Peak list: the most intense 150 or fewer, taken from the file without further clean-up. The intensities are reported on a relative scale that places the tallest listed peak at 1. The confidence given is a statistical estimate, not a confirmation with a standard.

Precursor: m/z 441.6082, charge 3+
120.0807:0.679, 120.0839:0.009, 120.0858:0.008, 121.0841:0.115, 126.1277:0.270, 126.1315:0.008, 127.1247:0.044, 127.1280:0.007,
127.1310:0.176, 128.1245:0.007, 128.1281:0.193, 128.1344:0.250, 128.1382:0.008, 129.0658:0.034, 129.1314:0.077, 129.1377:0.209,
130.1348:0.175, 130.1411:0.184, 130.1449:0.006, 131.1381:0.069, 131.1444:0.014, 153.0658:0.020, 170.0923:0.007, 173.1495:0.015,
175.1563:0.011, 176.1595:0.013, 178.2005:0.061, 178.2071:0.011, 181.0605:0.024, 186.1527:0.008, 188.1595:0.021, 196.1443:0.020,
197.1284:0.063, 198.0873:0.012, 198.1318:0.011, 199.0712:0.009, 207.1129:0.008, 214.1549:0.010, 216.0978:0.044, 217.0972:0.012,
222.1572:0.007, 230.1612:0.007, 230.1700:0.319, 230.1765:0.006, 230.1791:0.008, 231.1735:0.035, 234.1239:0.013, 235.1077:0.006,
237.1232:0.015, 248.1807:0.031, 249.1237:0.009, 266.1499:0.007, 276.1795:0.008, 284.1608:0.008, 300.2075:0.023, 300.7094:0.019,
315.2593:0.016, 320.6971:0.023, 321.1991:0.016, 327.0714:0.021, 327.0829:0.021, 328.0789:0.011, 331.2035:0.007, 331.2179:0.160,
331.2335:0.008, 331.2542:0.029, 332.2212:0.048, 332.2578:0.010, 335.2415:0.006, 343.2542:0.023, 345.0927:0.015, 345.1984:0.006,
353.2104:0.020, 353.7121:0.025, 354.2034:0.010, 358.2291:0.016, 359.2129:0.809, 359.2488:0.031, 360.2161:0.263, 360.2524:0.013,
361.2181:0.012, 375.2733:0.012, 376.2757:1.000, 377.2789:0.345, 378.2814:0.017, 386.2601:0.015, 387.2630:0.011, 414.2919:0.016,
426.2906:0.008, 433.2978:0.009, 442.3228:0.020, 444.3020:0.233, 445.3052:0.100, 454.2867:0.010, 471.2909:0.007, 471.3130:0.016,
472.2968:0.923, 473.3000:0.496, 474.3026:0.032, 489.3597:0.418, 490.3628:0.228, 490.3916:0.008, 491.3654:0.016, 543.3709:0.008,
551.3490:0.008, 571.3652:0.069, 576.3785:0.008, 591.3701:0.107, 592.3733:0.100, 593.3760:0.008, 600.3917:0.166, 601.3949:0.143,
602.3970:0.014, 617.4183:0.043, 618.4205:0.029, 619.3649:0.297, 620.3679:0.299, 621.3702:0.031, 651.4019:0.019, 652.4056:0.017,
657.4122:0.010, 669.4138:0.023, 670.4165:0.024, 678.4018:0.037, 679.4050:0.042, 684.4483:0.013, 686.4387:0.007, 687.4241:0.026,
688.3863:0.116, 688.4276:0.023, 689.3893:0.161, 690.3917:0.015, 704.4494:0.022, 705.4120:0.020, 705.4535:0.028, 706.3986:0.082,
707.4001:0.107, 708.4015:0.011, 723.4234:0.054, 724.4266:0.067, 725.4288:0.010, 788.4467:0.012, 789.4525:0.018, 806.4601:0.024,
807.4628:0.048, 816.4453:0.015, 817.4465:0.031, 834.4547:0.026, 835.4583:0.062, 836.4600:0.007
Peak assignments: {"376.2757": "y1", "489.3597": "y2", "617.4183": "y3", "704.4494": "y4", "359.2129": "b1", "472.2968": "b2", "619.3649": "b3", "706.3986": "b4", "834.4547": "b5", "359.2488": "y1-NH3", "600.3917": "y3-NH3", "686.4387": "y4-H2O", "687.4241": "y4-NH3", "454.2867": "b2-H2O", "688.3863": "b4-H2O", "816.4453": "b5-H2O", "331.2179": "a1", "444.3020": "a2", "591.3701": "a3", "678.4018": "a4", "806.4601": "a5", "198.0873": "internal SQ-H2O", "207.1129": "internal FS-CO", "216.0978": "internal SQ", "217.0972": "internal FS-H2O", "235.1077": "internal FS", "120.0807": "immonium F", "230.1700": "cleaved tag", "126.1277": "reporter", "126.1315": "reporter", "127.1247": "reporter", "127.1280": "reporter", "127.1310": "reporter", "128.1245": "reporter", "128.1281": "reporter", "128.1344": "reporter", "128.1382": "reporter", "129.1314": "reporter", "129.1377": "reporter", "130.1348": "reporter", "130.1411": "reporter", "130.1449": "reporter", "131.1381": "reporter", "131.1444": "reporter", "121.0841": "immonium F M+1", "231.1735": "cleaved tag M+1", "332.2212": "a1 M+1", "360.2161": "b1 M+1", "360.2524": "y1-NH3 M+1", "361.2181": "b1 M+2", "377.2789": "y1 M+1", "378.2814": "y1 M+2", "445.3052": "a2 M+1", "473.3000": "b2 M+1", "474.3026": "b2 M+2", "490.3628": "y2 M+1", "491.3654": "y2 M+2", "618.4205": "y3 M+1", "688.4276": "y4-NH3 M+1"}
Best candidate: [TMT6plex]-ELFSQIK[TMT6plex]
P(correct): 0.99
PTMs: a TMT 6/10/11-plex tag on the N-terminus and a TMT 6/10/11-plex tag on K7 | Formula: C56[13C]8H105N11[15N]2O16 | Precursor mass error: +1.2 ppm | Measured neutral mass: 1321.803 Da

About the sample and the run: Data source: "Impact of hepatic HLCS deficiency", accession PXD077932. The biological source of the sample is Mus musculus. Sample conditions: run type: fraction series; material: liver; genotype: Hlcs floxed; time: 24 h fasted; tmt mix: eGFP-injected control and iCre-injected Hlcs liver knockout; fraction: 11. The peptides come from proteins digested with trypsin. Acquisition: HCD on Orbitrap Fusion Lumos.